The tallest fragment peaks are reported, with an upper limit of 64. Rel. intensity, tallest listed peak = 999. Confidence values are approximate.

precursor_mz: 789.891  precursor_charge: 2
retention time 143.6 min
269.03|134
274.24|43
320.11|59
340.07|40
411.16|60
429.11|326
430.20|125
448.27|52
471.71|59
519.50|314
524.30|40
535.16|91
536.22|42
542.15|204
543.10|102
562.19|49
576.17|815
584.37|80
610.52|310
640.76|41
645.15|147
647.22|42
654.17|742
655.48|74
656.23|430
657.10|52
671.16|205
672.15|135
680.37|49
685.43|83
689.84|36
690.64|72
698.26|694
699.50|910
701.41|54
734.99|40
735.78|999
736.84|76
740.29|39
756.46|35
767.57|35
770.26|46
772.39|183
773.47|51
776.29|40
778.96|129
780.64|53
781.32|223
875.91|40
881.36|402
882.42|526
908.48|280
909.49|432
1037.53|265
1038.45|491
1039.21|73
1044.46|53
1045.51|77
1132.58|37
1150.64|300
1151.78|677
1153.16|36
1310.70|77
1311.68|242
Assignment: (tmt)-FASYPIELC(cam)SY (high, 99%)
Elemental formula: C71[13C]4H108N13[15N]O21S
Calculated mass: 1577.7639 Da
Intensity explained: 26%
Protein's organism: Paratrimastix pyriformis
Cleavage: one end was not made by the enzyme
Ions assigned: 269.03 -> y2, 411.16 -> y3-H2O, 429.11 -> y3, 448.27 -> b2, 535.16 -> b3, 536.22 -> b3 isotope, 542.15 -> y4, 671.16 -> y5, 680.37 -> b4-H2O, 698.26 -> b4, 881.36 -> y7, 908.48 -> b6, 1037.53 -> b7, 1044.46 -> y8, 1132.58 -> b8-H2O, 1150.64 -> b8, 1310.70 -> b9

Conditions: organism=Paratrimastix pyriformis. Sample details: material: cells; tmt channels: differential centrifugation subcellular fractions (LOPIT). The peptides result from digestion with trypsin. MS2 spectra: CID, acquired on Orbitrap Fusion. Fragment masses are of low resolution, good to about 0.5 m/z.